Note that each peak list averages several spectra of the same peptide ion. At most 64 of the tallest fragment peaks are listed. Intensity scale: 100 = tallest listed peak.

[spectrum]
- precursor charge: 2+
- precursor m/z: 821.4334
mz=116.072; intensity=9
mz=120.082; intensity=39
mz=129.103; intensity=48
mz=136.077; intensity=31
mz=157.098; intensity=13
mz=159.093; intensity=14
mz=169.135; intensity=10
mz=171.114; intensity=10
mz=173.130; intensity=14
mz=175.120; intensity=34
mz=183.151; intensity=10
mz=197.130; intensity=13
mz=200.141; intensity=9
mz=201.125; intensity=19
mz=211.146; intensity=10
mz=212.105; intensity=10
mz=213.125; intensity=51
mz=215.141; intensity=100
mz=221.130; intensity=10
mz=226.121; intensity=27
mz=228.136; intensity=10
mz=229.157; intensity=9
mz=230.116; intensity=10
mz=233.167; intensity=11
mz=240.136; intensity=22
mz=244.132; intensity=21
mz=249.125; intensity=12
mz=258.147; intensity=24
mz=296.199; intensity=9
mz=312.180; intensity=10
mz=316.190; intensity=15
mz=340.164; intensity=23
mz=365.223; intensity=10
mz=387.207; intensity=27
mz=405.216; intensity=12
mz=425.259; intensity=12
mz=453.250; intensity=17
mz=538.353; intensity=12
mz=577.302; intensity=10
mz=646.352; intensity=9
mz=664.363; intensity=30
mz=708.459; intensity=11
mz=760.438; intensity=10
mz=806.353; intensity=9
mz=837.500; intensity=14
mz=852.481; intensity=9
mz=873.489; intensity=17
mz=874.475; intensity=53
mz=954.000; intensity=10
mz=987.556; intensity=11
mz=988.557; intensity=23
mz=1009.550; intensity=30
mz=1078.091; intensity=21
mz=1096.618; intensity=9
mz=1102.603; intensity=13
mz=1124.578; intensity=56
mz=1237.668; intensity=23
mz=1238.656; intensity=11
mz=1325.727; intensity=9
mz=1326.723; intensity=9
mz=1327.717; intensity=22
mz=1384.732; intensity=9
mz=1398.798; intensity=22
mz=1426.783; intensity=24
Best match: (carb)-ITFIDGDEGILLHR (prob. 99%)
Modified residues: carbamylation on the N-terminus
Formula: C73H116N20O23
Theoretical neutral mass: 1640.8522 Da
Bond coverage: 10 of 13
Ion assignments: [(120.082, "Imm-F"), (129.103, "a1"), (157.098, "b1"), (175.120, "y1"), (240.136, "b2-H2O"), (258.147, "b2"), (312.180, "y2"), (387.207, "b3-H2O"), (405.216, "b3"), (538.353, "y4"), (708.459, "y6"), (837.500, "y7"), (1009.550, "y9"), (1124.578, "y10"), (1237.668, "y11"), (1238.656, "y11+i"), (1384.732, "y12")]

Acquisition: Sample origin: Escherichia coli. Frag. method: HCD.